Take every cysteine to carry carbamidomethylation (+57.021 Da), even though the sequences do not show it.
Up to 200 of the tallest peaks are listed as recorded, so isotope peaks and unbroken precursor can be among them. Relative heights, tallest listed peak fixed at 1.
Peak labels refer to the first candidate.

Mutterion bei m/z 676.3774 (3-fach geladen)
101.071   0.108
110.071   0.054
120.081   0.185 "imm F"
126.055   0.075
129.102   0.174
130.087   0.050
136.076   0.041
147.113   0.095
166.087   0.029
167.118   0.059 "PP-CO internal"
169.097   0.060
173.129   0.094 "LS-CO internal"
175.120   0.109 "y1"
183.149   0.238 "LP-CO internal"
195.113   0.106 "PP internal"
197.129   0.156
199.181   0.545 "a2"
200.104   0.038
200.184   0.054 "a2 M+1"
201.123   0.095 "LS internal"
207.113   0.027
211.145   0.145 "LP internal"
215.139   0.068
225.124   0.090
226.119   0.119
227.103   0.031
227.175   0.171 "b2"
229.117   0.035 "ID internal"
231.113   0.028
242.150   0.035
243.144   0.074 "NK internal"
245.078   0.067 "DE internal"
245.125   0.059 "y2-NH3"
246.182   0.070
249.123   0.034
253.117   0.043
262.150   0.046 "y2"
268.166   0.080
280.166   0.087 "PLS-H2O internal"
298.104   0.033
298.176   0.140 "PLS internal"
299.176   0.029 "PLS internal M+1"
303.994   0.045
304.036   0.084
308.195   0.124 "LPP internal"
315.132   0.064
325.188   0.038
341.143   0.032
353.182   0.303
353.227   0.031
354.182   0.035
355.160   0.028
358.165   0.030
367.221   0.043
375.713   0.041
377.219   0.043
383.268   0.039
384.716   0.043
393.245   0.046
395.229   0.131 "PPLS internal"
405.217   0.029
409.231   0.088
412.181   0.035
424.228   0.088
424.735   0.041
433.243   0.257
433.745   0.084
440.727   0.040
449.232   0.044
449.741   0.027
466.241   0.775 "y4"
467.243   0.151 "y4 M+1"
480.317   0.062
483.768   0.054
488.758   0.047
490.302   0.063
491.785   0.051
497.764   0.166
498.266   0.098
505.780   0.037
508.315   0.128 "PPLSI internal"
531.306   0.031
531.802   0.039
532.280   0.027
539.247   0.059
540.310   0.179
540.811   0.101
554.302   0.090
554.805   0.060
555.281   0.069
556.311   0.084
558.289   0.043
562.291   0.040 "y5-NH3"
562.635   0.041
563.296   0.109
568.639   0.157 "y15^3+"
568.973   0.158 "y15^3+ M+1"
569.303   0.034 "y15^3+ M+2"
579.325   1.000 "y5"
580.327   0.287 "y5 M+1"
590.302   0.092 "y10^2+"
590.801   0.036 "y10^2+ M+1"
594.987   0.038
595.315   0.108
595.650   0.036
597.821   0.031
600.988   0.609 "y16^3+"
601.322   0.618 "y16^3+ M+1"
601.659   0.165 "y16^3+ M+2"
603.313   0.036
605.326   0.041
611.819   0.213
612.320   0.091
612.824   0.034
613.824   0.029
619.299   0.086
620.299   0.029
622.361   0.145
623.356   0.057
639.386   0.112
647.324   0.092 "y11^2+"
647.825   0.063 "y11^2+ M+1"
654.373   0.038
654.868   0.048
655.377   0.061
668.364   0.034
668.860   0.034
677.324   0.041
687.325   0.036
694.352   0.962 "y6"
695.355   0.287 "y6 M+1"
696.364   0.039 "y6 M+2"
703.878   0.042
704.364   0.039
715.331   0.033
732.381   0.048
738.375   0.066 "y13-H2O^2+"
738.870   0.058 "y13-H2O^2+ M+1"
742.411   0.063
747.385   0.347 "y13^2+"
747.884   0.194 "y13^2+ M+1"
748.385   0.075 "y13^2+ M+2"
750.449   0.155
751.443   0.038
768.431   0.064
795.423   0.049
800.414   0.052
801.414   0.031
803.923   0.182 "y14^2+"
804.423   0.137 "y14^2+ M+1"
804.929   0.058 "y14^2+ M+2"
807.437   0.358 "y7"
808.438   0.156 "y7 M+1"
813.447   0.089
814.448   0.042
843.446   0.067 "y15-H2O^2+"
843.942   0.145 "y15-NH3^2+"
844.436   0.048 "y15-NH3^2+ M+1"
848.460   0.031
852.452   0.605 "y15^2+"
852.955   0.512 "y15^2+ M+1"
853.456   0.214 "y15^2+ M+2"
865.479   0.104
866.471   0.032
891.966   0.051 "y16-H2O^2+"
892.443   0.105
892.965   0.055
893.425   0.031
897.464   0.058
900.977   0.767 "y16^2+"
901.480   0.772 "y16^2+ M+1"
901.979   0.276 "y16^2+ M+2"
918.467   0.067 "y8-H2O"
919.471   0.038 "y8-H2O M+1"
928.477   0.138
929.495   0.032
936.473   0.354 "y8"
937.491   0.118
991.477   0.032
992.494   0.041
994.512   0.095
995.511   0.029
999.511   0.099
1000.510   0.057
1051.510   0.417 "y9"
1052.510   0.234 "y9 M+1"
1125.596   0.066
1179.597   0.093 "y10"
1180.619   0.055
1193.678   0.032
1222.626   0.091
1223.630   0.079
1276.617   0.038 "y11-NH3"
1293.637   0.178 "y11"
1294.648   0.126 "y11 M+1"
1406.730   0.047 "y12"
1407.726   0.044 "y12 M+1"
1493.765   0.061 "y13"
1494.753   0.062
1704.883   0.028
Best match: LLPPLSINKDEIDLGFSR, 0.99
Molecular formula: C92H151N23O28
Precursor mass error: +0.2 ppm
Backbone bonds with an ion: 15 of 17
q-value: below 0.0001
Organism: Helicobacter cinaedi
Order not shown by the fragments: G15-F16

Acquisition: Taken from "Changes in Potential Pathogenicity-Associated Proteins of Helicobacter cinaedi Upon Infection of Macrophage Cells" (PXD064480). Origin (species): Helicobacter cinaedi CCUG 18818 = ATCC BAA-847. Experimental condition: strain: ATCC BAA-847. Cleavage enzyme: trypsin. These spectra were measured on Q Exactive HF.